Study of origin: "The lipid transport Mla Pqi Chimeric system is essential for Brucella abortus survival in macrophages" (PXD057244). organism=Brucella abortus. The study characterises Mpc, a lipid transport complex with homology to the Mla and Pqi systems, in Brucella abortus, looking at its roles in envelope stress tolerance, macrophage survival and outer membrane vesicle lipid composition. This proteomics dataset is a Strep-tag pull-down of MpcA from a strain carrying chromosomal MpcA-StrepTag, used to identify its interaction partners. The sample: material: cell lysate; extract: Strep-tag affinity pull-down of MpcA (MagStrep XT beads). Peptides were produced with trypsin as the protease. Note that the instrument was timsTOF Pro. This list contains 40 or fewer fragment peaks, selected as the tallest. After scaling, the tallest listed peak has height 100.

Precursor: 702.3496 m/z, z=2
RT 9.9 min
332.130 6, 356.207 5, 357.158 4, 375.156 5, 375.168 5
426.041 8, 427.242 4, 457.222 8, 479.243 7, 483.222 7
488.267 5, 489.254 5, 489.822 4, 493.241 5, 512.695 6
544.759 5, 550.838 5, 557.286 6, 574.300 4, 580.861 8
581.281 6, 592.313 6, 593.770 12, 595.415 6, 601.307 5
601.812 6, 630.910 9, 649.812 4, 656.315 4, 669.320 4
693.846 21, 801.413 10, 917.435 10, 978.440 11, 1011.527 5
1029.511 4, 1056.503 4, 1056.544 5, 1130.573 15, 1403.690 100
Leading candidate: AMATLDTHHAHAK
Posterior probability: 99%
Mods: none
Calculated mass: 1402.6776 Da
Mass error: +5.0 ppm
Share of listed intensity explained: 32%
Bonds covered: 6 of 12
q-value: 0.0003
Source protein: HemY N-terminal domain-containing protein (BruAb1_1861, Q57B11)
Residues: 237-249
Organism: Brucella abortus
Order not shown by the fragments: A1-M2, L5-D6, T7-H9, A10-H11, A12-K13
Assigned peaks: 357.158 [b4-H2O+] | 375.168 [b4+] | 483.222 [int. HHAH] | 557.286 [y10-NH3++] | 592.313 [y11-H2O++] | 593.770 [b11++] | 601.307 [y11++] | 601.812 [y11++ isotope] | 693.846 [parent-NH3++] | 801.413 [y7+] | 978.440 [b9+] | 1011.527 [y9-H2O+] | 1029.511 [y9+] | 1130.573 [y10+]